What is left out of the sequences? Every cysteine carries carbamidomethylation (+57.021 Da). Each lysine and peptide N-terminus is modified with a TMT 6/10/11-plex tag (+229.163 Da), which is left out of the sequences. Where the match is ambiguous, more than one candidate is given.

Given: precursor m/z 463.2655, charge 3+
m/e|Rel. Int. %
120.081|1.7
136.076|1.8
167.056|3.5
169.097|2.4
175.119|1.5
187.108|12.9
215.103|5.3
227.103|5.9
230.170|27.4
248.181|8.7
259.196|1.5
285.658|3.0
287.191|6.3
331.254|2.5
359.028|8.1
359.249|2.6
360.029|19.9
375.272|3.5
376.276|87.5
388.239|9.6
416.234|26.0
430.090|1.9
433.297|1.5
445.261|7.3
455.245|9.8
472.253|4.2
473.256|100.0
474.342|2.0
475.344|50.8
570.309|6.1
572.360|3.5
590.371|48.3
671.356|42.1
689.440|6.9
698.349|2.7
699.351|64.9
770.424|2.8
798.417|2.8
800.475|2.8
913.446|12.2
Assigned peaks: {"y1 +K": 376.276, "y2 +V": 475.344, "y3 +D": 590.371, "y4 +V": 689.440, "b1 +G": 287.191, "b2 +E": 416.234, "b3 +G": 473.256, "b4 +P": 570.309, "b5 +E": 699.351, "b6 +V": 798.417, "b7 +D": 913.446, "y1-NH3": 359.249, "y3-H2O": 572.360, "y5-H2O": 800.475, "b3-H2O": 455.245, "a1": 259.196, "a2": 388.239, "a3": 445.261, "a5": 671.356, "a6": 770.424, "internal-VD-CO": 187.108, "internal-VD": 215.103, "internal-PE": 227.103, "whole tag": 230.170}
Putative IDs:
- GEGPEVDVK 0.99
Chemical formula: C55[13C]8H104N12[15N]2O20
Theoretical neutral mass: 1386.7760 Da
Mass error: -1.0 ppm
Matched intensity: 89%
Protein match: Neuroblast differentiation-associated protein AHNAK (AHNAK, Q09666)
Protein's organism: Homo sapiens
Residues the ladder does not order: none

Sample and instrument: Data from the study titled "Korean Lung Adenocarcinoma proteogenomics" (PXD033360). The origin of the sample is Homo sapiens. Recorded for this sample: material: lung tissue; clinical group: never-smoker lung adenocarcinoma without EGFR or ALK alteration; extract: tryptic peptides, high-pH reversed-phase fraction, global proteome; fraction: 15. Enzymatic digestion was performed using trypsin. Setup: Q Exactive, HCD.